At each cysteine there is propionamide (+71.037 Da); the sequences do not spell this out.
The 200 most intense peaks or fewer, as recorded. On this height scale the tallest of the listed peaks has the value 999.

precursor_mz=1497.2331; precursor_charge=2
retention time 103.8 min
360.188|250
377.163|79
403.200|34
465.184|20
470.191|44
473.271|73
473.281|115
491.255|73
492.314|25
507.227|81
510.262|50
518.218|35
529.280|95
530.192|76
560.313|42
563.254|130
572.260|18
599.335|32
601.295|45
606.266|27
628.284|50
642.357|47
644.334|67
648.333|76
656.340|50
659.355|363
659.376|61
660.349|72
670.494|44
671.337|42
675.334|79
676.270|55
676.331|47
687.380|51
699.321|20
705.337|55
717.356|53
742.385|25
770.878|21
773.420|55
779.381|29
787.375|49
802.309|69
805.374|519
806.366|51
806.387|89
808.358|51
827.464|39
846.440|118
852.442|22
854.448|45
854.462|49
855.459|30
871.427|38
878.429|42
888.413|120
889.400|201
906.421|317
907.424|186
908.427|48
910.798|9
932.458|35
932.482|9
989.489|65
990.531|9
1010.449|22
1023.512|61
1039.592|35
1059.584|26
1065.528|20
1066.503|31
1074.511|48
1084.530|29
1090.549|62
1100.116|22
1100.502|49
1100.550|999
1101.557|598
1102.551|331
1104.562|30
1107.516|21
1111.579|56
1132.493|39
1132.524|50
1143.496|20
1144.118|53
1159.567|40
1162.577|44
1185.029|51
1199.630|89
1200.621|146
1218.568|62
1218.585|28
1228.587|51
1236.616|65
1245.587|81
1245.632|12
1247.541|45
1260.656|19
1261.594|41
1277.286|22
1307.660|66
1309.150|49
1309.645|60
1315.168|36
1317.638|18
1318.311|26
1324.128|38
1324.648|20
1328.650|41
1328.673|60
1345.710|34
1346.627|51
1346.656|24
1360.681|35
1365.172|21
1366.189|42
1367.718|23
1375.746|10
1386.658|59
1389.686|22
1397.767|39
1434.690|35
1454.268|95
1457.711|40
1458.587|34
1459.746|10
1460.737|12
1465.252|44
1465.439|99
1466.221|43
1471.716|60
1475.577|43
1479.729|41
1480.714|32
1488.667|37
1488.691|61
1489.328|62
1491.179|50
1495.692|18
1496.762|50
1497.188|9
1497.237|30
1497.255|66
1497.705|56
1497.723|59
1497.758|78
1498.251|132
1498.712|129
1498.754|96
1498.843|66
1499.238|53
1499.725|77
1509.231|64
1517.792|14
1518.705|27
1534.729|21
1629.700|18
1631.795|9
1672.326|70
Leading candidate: SNVDFLETPELTSTM[+15.9949]LVPASWWILNN
Estimated probability: 90%
Calculated monoisotopic mass: 2992.4528 Da; Explained intensity: 44%; Bonds covered: 13 of 25; Protein: N-terminal EF-hand calcium-binding protein 1 (NECAB1, Q8N987); Protein positions: 326-351; Organism: Homo sapiens
Ion assignments: [(1100.550, "y9"), (1101.557, "y9 isotope"), (805.374, "b7"), (659.355, "y5"), (1102.551, "y9 2nd isotope"), (906.421, "b8"), (360.188, "y3"), (889.400, "b8-NH3"), (907.424, "b8 isotope"), (563.254, "b5"), (888.413, "b8-H2O"), (1199.630, "y10"), (1245.587, "b11"), (473.271, "y4"), (1488.691, "p-NH3++"), (1228.587, "b11-NH3"), (1346.627, "b12"), (628.284, "int. PASWW"), (1132.524, "b10"), (787.375, "b7-H2O"), (908.427, "b8 2nd isotope"), (878.429, "a8"), (1328.650, "b12-H2O"), (932.458, "y7"), (599.335, "int. WWIL"), (1497.237, "p++"), (1534.729, "b14"), (1460.737, "y12 isotope"), (1459.746, "y12")]

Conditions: The sample was sourced from Homo sapiens. Conditions of this sample: material: cerebral cortex; clinical group: chronic traumatic encephalopathy; extract: sarkosyl-insoluble fraction. The peptides come from proteins digested with trypsin. MS/MS acquired on timsTOF Pro.